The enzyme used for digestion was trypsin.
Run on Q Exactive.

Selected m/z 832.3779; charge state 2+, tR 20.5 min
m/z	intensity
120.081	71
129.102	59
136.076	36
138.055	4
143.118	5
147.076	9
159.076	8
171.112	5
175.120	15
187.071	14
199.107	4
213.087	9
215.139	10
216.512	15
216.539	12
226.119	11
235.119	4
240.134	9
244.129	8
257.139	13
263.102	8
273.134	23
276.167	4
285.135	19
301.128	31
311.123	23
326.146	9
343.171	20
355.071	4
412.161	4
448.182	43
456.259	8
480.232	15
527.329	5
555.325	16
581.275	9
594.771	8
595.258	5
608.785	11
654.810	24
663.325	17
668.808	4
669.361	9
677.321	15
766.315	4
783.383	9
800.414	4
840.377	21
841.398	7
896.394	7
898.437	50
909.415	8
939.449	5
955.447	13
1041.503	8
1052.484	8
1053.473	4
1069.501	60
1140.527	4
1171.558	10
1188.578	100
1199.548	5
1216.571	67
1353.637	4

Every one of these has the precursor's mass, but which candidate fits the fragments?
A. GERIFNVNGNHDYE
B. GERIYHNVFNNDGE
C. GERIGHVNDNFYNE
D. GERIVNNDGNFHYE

Answer: D

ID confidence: 99%
Peak annotations: 120.081 [immonium F] | 136.076 [immonium Y] | 159.076 [a2+] | 187.071 [b2+] | 257.139 [int FH-CO] | 273.134 [int HY-CO] | 285.135 [int FH] | 301.128 [int HY] | 311.123 [y2+] | 326.146 [b3-NH3+] | 343.171 [b3+] | 448.182 [y3+] | 456.259 [b4+] | 527.329 [a5+] | 555.325 [b5+] | 595.258 [y4+] | 608.785 [b11++] | 668.808 [b12-NH3++] | 669.361 [b6+] | 677.321 [b12++] | 766.315 [y6+] | 898.437 [b8+] | 955.447 [b9+] | 1041.503 [a10+] | 1052.484 [b10-NH3+] | 1069.501 [b10+] | 1188.578 [a11+] | 1199.548 [b11-NH3+] | 1216.571 [b11+] | 1353.637 [b12+]